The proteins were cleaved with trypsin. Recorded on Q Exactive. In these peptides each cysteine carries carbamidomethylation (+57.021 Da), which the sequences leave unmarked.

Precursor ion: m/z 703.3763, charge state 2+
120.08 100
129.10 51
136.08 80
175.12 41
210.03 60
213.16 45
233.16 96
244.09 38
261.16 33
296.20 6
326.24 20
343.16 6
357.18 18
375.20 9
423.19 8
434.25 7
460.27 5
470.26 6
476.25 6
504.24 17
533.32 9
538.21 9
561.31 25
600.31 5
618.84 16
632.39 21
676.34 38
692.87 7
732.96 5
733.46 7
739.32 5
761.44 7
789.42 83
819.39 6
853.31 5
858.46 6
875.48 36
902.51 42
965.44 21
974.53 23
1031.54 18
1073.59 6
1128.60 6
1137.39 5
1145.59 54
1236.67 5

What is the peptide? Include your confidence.
FINEILDTVWR
Estimated confidence: confident, 99%
Close rivals: none in contention

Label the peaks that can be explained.
175.12 is y1 +R, 460.27 is y3 +VW, 561.31 is y4 +T, 676.34 is y5 +D, 789.42 is y6 +L, 902.51 is y7 +I, 1031.54 is y8 +E, 1145.59 is y9 +N, 261.16 is b2 +FI, 375.20 is b3 +N, 504.24 is b4 +E, 233.16 is a2, 476.25 is a4, 244.09 is internal-NE, 357.18 is internal-INE, 470.26 is internal-INEI, 120.08 is imm(F)

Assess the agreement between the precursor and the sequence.
Calculated m/z 703.3774 implies an error of -1.5 ppm.

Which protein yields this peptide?
Dual specificity mitogen-activated protein kinase kinase sek-1 (sek-1, G5EDF7), residues 325 to 335.

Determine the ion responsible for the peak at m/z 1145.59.
The peak at m/z 1145.59 is the ion y9, which here means the last 9 residues (NEILDTVWR), charge 1+.

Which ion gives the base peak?
mz=120.08; ion=imm(F); description=the immonium ion of phenylalanine